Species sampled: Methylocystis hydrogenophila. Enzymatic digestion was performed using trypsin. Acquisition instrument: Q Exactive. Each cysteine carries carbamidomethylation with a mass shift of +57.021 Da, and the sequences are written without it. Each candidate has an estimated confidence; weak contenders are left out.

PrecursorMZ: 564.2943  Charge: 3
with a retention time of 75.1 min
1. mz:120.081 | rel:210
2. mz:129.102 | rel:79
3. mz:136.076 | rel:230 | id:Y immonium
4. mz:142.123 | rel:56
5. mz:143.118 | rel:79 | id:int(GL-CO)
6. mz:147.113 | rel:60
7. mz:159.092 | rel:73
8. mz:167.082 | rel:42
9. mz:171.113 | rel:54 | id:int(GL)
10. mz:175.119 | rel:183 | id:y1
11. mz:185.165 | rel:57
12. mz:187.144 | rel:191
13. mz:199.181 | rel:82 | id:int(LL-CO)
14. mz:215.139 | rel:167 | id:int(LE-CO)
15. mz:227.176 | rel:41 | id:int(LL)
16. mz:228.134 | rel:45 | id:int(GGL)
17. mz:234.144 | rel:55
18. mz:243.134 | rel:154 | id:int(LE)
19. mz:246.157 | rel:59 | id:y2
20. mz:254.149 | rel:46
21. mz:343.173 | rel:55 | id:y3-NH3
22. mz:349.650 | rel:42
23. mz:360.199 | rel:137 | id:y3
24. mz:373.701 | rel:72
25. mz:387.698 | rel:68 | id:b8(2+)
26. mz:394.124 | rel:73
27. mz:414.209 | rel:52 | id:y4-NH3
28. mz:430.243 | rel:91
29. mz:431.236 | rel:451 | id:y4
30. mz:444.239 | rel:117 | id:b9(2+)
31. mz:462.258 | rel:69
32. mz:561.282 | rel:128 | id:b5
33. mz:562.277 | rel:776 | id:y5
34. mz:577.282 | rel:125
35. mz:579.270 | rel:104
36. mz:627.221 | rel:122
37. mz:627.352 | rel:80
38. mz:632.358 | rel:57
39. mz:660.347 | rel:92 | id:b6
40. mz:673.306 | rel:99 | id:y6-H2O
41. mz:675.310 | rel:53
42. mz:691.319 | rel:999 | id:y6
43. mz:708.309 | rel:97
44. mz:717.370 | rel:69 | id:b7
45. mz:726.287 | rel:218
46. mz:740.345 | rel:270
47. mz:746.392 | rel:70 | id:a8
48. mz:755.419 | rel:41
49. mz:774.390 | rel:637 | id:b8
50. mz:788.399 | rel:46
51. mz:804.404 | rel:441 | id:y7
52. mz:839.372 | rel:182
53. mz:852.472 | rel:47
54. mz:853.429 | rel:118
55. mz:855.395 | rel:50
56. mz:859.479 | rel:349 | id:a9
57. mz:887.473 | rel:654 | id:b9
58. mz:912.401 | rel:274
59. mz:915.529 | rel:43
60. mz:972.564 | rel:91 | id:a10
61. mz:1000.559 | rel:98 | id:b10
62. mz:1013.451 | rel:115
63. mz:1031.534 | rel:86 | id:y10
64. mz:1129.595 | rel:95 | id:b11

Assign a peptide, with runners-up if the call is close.
GRPSYVGGLLEMANAR
Confidence in the match: 99%

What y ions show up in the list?
y1, y2, y3, y4, y5, y6, y7 and y10.